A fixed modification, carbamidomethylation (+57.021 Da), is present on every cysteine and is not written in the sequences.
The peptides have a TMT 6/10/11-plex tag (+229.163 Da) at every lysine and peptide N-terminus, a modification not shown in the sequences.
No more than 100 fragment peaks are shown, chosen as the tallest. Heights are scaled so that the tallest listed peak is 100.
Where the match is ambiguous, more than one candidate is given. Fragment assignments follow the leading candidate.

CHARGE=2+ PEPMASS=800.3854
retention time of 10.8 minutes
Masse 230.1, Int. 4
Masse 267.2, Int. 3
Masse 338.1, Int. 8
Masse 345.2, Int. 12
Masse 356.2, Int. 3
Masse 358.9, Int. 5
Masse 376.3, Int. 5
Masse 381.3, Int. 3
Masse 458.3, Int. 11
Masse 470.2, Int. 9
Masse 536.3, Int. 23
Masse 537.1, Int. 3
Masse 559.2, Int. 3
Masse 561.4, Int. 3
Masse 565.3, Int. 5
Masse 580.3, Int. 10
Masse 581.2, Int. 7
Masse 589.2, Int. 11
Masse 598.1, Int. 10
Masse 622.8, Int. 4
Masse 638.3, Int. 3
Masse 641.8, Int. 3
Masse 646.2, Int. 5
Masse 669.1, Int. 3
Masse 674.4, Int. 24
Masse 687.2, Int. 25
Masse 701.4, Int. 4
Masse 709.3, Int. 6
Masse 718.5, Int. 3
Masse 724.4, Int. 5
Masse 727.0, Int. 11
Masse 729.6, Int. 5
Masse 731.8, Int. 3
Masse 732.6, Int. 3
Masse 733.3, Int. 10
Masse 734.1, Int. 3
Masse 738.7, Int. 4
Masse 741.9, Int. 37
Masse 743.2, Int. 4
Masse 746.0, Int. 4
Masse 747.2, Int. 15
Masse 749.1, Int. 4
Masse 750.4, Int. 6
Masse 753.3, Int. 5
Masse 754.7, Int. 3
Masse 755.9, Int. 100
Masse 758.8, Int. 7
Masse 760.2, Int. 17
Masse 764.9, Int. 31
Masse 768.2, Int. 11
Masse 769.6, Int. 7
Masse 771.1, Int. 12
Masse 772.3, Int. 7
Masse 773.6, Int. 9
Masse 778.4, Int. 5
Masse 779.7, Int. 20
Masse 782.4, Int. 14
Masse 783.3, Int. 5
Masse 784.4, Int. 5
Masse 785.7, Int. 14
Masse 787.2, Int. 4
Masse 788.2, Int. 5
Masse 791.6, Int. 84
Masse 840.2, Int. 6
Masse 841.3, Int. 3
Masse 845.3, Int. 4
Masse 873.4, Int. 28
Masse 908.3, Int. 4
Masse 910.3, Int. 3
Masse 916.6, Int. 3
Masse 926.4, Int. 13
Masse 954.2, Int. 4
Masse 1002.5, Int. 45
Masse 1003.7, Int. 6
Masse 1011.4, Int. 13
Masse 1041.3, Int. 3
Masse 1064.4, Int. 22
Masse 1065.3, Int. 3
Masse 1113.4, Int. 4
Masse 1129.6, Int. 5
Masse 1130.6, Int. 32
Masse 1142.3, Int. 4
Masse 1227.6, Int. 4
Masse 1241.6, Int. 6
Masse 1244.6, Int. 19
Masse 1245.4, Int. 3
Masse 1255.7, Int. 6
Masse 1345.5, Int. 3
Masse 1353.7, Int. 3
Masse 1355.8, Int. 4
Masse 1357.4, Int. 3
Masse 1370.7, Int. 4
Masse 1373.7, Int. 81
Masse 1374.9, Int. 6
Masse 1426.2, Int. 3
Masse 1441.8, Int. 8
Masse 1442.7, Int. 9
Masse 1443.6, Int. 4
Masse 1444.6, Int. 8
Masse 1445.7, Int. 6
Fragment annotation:
755.9 → b_11++
791.6 → prec-H2O++
1373.7 → b_10
1002.5 → b_7
1130.6 → b_8
873.4 → b_6
1244.6 → b_9
760.2 → b_5
1011.4 → y_9
345.2 → b_1
458.3 → b_2
589.2 → b_3
580.3 → y_5-H2O
598.1 → y_5
470.2 → y_4
338.1 → y_3-H2O
1255.7 → y_11
709.3 → y_6-H2O
1227.6 → b_9-NH3
1245.4 → b_9 isotope
561.4 → a_3
356.2 → y_3
First choice: DLMGNIEQNEHA [99%]
Modified residues: only the fixed ones
Intensity explained: 48%
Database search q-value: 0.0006
Organism: Mus musculus
Specificity: one end was not made by the enzyme
Residues the ladder does not order: G4-N5

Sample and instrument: Material from Mus musculus was analysed. Liver proteomes from male and female mice of 58 Collaborative Cross inbred strains were profiled to study genetic and sex regulation of protein abundance and map protein QTLs. Samples were multiplexed in twelve TMT11plex sets with a pooled reference channel, each fractionated before LC-MS/MS. The sample: material: liver; strain: Collaborative Cross inbred strains (mixed); mixed: 10 Collaborative Cross mice of both sexes plus pooled reference channel. Protease: trypsin. The peptide ions were fragmented by CID; the mass spectrometer was Orbitrap Fusion Lumos. Fragment m/z values are accurate only to about 0.5.